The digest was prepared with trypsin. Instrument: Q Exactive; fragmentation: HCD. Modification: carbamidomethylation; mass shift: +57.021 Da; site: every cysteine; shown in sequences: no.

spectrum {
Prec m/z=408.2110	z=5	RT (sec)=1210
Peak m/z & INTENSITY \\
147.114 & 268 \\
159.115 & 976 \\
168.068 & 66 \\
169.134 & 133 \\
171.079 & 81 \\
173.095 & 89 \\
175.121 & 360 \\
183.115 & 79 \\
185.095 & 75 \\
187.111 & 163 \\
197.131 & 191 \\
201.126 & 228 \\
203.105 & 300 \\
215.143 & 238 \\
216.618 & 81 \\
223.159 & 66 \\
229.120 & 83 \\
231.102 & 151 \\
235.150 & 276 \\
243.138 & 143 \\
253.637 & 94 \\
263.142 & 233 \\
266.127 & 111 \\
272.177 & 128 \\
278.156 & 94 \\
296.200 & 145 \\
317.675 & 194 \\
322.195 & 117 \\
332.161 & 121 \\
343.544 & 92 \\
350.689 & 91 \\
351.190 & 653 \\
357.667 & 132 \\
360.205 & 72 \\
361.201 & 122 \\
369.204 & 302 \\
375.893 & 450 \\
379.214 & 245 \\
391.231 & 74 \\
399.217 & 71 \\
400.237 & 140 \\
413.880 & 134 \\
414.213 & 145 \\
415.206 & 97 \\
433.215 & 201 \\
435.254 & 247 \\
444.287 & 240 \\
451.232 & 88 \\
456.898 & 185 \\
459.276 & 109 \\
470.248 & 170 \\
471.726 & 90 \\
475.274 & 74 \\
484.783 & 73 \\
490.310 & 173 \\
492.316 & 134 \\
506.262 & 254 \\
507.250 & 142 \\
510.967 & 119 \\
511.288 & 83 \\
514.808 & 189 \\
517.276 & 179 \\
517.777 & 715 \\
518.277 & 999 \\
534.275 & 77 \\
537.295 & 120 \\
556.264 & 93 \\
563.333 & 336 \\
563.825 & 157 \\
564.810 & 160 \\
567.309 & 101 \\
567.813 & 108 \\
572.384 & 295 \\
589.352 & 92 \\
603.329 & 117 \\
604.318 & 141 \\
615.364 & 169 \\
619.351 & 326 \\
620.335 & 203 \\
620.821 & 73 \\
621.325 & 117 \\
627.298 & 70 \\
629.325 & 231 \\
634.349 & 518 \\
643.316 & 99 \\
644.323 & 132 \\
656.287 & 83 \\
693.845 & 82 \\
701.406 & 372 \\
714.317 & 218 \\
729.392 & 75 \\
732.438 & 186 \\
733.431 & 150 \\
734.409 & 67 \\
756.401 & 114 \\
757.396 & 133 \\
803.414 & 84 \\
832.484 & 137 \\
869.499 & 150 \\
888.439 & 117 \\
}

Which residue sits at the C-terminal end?
That is arginine (R).

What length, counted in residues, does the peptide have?
The peptide is 17 residues long.

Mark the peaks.
175.121 -> y1 | 369.204 -> y3 | 506.262 -> y4 | 253.637 -> y4²⁺ | 619.351 -> y5 | 732.438 -> y6 | 869.499 -> y7 | 435.254 -> y7²⁺ | 484.783 -> y8²⁺ | 564.810 -> y9²⁺ | 629.325 -> y10²⁺ | 693.845 -> y11²⁺ | 263.142 -> b2 | 451.232 -> b4 | 620.821 -> y10-NH3²⁺ | 332.161 -> b3-H2O | 433.215 -> b4-H2O | 235.150 -> a2

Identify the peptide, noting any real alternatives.
VYSTVTEECVHILHGHR, 0.99

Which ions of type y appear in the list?
y1, y3, y4, y5, y6, y7, y8, y9, y10 and y11.